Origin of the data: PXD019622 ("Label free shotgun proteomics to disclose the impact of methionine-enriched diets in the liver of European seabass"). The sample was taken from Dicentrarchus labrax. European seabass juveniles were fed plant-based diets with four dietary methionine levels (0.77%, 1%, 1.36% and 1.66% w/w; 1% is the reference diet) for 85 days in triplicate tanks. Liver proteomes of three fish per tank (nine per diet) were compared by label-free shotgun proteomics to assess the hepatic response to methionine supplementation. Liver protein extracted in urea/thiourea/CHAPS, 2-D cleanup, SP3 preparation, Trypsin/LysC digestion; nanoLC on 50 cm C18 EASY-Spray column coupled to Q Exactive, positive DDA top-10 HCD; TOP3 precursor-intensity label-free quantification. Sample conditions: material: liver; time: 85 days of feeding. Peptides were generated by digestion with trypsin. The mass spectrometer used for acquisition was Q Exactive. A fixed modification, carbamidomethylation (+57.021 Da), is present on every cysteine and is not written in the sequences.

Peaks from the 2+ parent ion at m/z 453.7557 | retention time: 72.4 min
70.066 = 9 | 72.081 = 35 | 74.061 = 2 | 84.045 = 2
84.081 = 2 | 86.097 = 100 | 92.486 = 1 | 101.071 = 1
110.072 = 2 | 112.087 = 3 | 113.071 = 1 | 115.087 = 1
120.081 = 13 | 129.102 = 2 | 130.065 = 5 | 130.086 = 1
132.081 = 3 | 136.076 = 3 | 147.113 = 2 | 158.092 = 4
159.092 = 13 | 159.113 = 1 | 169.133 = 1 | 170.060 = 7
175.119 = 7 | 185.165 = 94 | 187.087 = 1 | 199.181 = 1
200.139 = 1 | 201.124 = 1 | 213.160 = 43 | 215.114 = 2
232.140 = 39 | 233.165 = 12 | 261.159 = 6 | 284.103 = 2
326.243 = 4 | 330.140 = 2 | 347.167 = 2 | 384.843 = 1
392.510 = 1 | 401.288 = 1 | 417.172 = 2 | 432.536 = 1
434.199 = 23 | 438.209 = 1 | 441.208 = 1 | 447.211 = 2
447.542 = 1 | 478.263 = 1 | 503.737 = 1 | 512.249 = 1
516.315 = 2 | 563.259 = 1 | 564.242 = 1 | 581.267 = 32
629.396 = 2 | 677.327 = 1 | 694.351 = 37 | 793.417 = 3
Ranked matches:
1) LVLFSDGR - 99%
Modifications: none; Mass error: -0.2 ppm; From protein: VWFA domain-containing protein (col6a1, A0A8P4GLQ6); Species: Dicentrarchus labrax; Observed mass: 905.497 Da; Order not shown by the fragments: none
Interpreted peaks:
86.097: immonium L/I
185.165: a2
213.160: b2
232.140: y2
694.351: y6
72.081: immonium V
581.267: y5
434.199: y4
120.081: immonium F
233.165: internal-LF-CO
175.119: y1
261.159: internal-LF
158.092: y1-NH3
326.243: b3
793.417: y7
112.087: immonium R-NH3
347.167: y3
330.140: y3-NH3
215.114: y2-NH3
417.172: y4-NH3
563.259: y5-H2O
564.242: y5-NH3
677.327: y6-NH3